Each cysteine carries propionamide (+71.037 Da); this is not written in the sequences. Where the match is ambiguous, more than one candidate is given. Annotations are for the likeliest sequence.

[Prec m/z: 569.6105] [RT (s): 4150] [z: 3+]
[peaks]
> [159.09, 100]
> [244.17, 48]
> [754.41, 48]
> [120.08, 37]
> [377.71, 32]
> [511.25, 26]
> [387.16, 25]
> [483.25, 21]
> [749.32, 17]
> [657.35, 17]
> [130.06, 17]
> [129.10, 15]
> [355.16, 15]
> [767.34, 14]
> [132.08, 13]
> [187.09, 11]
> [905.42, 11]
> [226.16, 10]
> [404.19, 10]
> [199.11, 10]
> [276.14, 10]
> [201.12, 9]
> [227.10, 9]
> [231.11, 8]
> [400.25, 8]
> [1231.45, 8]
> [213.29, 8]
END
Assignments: y(2) = 244.17; y(4) = 400.25; y(6) = 657.35; y(7) = 754.41; y(7)^2 = 377.71; b(2) = 276.14; b(3) = 404.19; b(6) = 767.34; y(1)-18 = 129.10; y(2)-18 = 226.16; b(3)-17 = 387.16; b(6)-18 = 749.32; PE-28 internal = 199.11; PE internal = 227.10; PEQ internal = 355.16; PEQGV internal = 511.25; immonium F = 120.08; immonium W = 159.09
Matches:
* QFQFTDWPEQGVPK (confidence 99%)
PTMs: none; Molecular formula: C80H111N19O23; Monoisotopic mass: 1705.8100 Da; Cleavages seen: 7 of 13

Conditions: This one is from Bos taurus. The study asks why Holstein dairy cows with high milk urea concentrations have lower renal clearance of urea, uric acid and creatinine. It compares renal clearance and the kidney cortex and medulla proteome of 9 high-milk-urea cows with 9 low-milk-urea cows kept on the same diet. Conditions of this sample: strain: German Holstein; material: kidney cortex and medulla; medium: total mixed ration, 15% crude protein. Protein digestion was performed with trypsin. MS used: Q Exactive HF.